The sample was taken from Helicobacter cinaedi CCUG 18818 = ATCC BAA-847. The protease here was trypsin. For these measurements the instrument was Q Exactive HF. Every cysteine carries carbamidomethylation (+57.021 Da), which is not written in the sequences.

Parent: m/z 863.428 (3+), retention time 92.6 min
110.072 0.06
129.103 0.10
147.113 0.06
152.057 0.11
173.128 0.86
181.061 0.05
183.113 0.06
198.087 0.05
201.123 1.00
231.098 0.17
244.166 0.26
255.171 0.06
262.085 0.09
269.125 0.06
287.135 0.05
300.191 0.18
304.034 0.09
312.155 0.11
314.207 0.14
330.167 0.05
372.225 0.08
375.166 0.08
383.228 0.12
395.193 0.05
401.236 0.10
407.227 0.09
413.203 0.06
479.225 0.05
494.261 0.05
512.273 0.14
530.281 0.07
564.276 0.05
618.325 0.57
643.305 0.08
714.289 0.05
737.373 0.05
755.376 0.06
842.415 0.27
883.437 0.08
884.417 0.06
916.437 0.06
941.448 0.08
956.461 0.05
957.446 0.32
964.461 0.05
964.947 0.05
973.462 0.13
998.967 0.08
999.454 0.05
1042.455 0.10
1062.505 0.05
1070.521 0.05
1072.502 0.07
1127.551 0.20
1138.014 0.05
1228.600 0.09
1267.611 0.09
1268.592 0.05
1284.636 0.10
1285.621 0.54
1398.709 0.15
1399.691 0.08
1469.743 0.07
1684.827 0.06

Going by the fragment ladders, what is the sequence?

Neutral precursor mass: 2587.262 Da, from m/z 863.428 at charge 3+.

y ions, from the C-terminus, starting at water plus a proton (19.018):
y1 147.113: +128.095 = K
y2 244.166: +97.053 = P
y3 407.227: +163.061 = Y
y5 618.325: +211.098 = perhaps N + P (order unknown)
y6 755.376: +137.051 = H
y7 842.415: +87.039 = S
y8 957.446: +115.031 = perhaps D
y9 1070.521: +113.075 = L/I
y10 1127.551: +57.030 = G
y11 1228.600: +101.049 = T
y12 1285.621: +57.021 = G
y13 1398.709: +113.088 = L/I
y14 1469.743: +71.034 = A
y? 1684.827: +215.084 = perhaps N + T, or Q + S (order unknown)
Step from the last y ion to MH+: 903.44 = an unread stretch

b ladder, read from the N-terminal end, beginning with a proton (1.007):
b2 201.123: +200.116 = perhaps L/I + S, or T + V (order unknown)
b3 300.191: +99.068 = V
b4 401.236: +101.045 = T
b5 530.281: +129.045 = E

From b 530.281, y 1684.827 and the neutral mass: 374.17 = an unread stretch

From these steps alone: (200.116 Da)VTE(374.17 Da)(215.084 Da)ALGTGL(115.031 Da)SH(211.098 Da)YPK. I and L are not distinguished.

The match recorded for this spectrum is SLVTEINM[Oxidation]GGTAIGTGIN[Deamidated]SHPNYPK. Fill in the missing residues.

SL weighs 200.116, for the gap of 200.116.
INM[Oxidation] weighs 374.162, for the gap of 374.17.
GGT weighs 215.091, for the gap of 215.084.
N[Deamidated] weighs 115.027, for the gap of 115.031.
PN weighs 211.096, for the gap of 211.098.
Calculated mass 2587.259 Da; observed 2587.262 Da.

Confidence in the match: near certain, 99%
Explained peaks:
ion	m/z
Imm-H	110.072
y(1)-H2O	129.103
y(1)	147.113
a(2)	173.128
b(2)-H2O	183.113
b(2)	201.123
int TE	231.098
y(2)	244.166
int NM[Oxidation]	262.085
int GGTA	287.135
b(3)	300.191
int VTE-H2O	312.155
int LVT	314.207
int VTE	330.167
int PNY	375.166
b(4)-H2O	383.228
b(4)	401.236
y(3)	407.227
y(7)-NH3^2	413.203
y(8)^2	479.225
b(5)-H2O	512.273
b(5)	530.281
y(10)^2	564.276
y(5)	618.325
y(12)^2	643.305
y(6)	755.376
y(7)	842.415
y(18)^2	916.437
y(8)	957.446
y(19)-H2O^2	964.461
y(19)-NH3^2	964.947
y(19)^2	973.462
y(9)	1070.521
y(10)	1127.551
y(11)	1228.600
y(12)-H2O	1267.611
y(12)-NH3	1268.592
y(12)	1285.621
y(13)	1398.709
y(14)	1469.743
y(17)	1684.827